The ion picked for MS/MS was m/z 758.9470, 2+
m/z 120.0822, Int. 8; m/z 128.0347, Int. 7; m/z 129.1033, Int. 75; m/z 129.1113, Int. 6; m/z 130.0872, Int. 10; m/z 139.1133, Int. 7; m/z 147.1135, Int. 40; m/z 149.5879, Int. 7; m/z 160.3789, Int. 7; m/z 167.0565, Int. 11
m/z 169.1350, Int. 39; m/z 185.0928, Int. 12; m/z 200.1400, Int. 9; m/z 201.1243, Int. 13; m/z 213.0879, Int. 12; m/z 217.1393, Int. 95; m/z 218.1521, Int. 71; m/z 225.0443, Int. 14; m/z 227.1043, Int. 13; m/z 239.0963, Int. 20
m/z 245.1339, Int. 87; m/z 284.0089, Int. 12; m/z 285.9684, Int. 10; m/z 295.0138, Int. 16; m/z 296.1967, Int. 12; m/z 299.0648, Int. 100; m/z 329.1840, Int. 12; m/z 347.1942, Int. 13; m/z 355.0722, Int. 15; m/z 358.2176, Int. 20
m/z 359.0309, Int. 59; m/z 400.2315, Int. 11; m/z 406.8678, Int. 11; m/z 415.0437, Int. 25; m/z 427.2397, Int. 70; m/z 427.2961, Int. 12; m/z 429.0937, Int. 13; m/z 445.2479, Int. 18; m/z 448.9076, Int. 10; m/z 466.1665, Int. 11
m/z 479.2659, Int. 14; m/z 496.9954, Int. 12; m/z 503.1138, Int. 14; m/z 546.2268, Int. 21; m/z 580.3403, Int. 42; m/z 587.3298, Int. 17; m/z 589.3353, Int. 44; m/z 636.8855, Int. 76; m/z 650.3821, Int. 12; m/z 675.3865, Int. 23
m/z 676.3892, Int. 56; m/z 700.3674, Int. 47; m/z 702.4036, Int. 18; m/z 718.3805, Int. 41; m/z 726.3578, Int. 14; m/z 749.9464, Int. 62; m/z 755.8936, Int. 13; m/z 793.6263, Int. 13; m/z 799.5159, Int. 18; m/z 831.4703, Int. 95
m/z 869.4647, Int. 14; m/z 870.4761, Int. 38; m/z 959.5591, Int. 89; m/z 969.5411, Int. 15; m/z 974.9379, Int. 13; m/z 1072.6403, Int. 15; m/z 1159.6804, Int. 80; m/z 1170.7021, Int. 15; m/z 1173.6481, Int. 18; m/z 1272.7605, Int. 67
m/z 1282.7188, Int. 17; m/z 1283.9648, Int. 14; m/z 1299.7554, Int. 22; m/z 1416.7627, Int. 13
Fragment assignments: 147.1135: y1 +K; 218.1521: y2 +A; 347.1942: y3 +E; 589.3353: y5 +NK; 718.3805: y6 +E; 831.4703: y7 +L; 959.5591: y8 +K; 1072.6403: y9 +L; 1159.6804: y10 +S; 580.3403: y10++; 1272.7605: y11 +L; 636.8855: y11++; 702.4036: y12++ +M; 245.1339: b2 +LM; 358.2176: b3 +L; 445.2479: b4 +S; 799.5159: b7 +LKL; 1170.7021: b10 +ENK; 1299.7554: b11 +E; 650.3821: b11++; 129.1033: y1-H2O; 130.0872: y1-NH3; 200.1400: y2-H2O; 201.1243: y2-NH3; 329.1840: y3-H2O; 700.3674: y6-H2O; 427.2397: b4-H2O; 1282.7188: b11-NH3; 217.1393: a2; 749.9464: parent-H2O++
Proposed peptide: LMLSLKLENKEAK - 0.99
PTMs: none
Molecular formula: C67H121N17O20S
Error: +6.6 ppm
Matched intensity: 62%
Measured neutral mass: 1515.879 Da

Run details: This one is from Homo sapiens. For digestion, trypsin was used. The data were collected using HCD fragmentation.